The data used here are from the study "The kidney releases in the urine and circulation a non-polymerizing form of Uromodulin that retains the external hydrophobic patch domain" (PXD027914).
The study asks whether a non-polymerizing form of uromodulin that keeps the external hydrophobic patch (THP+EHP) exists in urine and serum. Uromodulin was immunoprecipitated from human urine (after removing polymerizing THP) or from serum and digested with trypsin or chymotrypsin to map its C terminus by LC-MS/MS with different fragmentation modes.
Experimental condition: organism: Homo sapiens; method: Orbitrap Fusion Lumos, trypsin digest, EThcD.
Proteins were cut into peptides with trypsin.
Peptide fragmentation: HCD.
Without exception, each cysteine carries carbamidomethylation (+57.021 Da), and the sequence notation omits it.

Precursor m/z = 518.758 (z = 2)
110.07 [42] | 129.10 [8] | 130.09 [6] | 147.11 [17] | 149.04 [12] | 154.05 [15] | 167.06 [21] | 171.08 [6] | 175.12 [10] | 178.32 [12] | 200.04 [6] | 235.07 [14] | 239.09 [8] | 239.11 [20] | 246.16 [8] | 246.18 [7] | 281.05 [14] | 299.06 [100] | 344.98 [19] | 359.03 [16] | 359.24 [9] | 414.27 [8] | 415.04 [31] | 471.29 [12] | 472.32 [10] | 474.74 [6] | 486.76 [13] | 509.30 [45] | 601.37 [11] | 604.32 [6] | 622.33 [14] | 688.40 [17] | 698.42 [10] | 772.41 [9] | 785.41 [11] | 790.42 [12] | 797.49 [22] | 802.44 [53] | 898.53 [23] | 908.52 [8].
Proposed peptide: SM[+15.9949]NSEIIAR 99%
Mods: oxidation on M2; Matched intensity: 23%; Bonds covered: 7 of 8; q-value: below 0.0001; Order not fixed by the main ion series: S1-M2
Assignments:
802.44,y7
688.40,y6
235.07,b2
486.76,p-CH4SO^2+
785.41,y7-NH3
601.37,y5
175.12,y1
472.32,y4
359.24,y3
246.16,y2
171.08,b2-CH4SO
Probable co-eluting peptide: HTVNIGPAVK [z=2] - y1 147.11, b2 239.11, y2 246.18, y4 414.27, y5 471.29, b6 622.33, y7 698.42, b8 790.42, y8 797.49, y9 898.53